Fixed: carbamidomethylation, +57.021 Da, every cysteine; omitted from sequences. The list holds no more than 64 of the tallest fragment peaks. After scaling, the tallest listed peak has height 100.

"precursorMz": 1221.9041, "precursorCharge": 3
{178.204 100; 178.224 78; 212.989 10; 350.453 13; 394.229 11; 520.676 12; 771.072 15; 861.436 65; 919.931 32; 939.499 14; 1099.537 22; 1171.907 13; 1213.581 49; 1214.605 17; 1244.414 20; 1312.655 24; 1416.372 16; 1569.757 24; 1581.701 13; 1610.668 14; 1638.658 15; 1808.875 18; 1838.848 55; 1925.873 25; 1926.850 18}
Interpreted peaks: 939.499 y7; 1099.537 y8; 1213.581 y9; 1312.655 y10; 1569.757 y12; 1838.848 y15; 919.931 y15++; 1925.873 y16; 861.436 b6
Matches: {"RKFWQDPALCCYLSPGDEQVNCFNINYLR": "90%"}
Modified residues: only the fixed ones | Formula: C162H239N45O47S3 | Calculated monoisotopic mass: 3662.6857 Da | Precursor error: +1.3 ppm | Matched intensity: 45% | Taxon: Macaca mulatta | Observed mass: 3662.690 Da | Order not shown by the fragments: R1-D6, P7-L13, P15-D17, E18-Q19, F23-R29

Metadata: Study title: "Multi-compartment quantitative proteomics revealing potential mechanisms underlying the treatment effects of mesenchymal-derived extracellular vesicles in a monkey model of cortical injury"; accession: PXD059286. The sample material stems from Macaca mulatta. Enzyme used for proteolysis: trypsin. Measured on Orbitrap Fusion Lumos (HCD).